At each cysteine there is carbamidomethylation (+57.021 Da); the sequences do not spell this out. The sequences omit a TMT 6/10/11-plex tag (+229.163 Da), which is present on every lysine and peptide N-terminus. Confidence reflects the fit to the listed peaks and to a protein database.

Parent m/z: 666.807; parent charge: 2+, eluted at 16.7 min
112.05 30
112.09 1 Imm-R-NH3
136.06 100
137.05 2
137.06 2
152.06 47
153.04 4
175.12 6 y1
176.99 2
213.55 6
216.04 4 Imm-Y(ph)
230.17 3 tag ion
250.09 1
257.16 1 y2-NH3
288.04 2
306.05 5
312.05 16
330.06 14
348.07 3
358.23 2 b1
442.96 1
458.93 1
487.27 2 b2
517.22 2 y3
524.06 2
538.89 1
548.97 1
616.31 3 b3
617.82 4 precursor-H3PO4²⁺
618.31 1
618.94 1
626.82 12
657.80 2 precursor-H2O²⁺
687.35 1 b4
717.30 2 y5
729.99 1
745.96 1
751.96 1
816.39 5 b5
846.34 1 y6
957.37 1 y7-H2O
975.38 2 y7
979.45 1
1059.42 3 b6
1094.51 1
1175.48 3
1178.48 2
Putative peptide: QEEAEY(+79.97)VR
Conf.: 0.90
Not ruled out: none close
Modified residues: phosphorylation on Y6; Theoretical neutral mass: 1331.5962 Da; Explained intensity: 14%; Bonds covered: 7 of 7; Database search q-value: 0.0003; Protein: Adapter molecule crk (CRK, P46108); Residues: 131-138; Organism: Homo sapiens; Measured neutral mass: 1331.599 Da; Order not fixed by the main ion series: none

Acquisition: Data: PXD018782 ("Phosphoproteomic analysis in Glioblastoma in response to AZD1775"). Organism of origin: Homo sapiens. Conditions of this sample: strain: patient-derived xenograft line GBM84; material: glioblastoma xenograft tumour tissue; health: glioblastoma; method: TMT6plex labelling. The protease used was trypsin. Fragmentation: HCD.